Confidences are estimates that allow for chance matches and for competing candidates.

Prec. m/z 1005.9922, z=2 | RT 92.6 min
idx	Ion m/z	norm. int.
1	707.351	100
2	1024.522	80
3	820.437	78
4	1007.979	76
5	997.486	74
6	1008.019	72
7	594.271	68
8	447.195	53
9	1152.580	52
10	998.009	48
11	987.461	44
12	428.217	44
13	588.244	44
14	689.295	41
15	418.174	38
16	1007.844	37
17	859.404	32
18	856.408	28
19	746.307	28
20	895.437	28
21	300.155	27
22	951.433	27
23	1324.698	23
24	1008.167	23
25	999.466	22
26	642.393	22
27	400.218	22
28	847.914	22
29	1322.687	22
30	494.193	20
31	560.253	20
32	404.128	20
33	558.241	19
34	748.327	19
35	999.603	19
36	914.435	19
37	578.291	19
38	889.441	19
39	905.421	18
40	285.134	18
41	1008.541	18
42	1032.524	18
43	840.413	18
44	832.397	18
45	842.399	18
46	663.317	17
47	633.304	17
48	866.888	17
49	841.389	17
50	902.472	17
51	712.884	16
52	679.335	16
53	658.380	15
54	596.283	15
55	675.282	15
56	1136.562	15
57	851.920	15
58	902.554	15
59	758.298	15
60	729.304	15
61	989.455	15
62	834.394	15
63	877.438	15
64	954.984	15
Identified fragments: 707.35: y(6); 1024.52: y(9); 820.44: y(7); 997.49: p-NH3^2; 594.27: y(5); 447.20: y(4); 1152.58: y(10); 987.46: b(9); 428.22: b(4); 588.24: b(5); 689.30: b(6); 859.40: b(8); 856.41: y(15)^2; 746.31: b(7); 300.16: b(3); 400.22: a(4); 847.91: y(15)-NH3^2; 1322.69: y(12); 560.25: a(5); 905.42: y(16)-NH3^2; 285.13: internal-FH; 842.40: b(8)-H2O 13C; 841.39: b(8)-H2O
Putative IDs:
  LADQC(+57.02)TGLQGFLIFHSFG | 99%
Intensity explained: 51%
Bond coverage: 11 of 17
Specificity: one end was not made by the enzyme
Order taken from the database: L1-D3, G10-F11, H15-G18

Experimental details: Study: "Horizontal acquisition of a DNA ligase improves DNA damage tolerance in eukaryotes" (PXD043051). The analysed material came from Adineta vaga. Experimental condition: material: whole animal soluble protein extract. Peptides were produced with trypsin as the protease. Acquired on timsTOF Pro.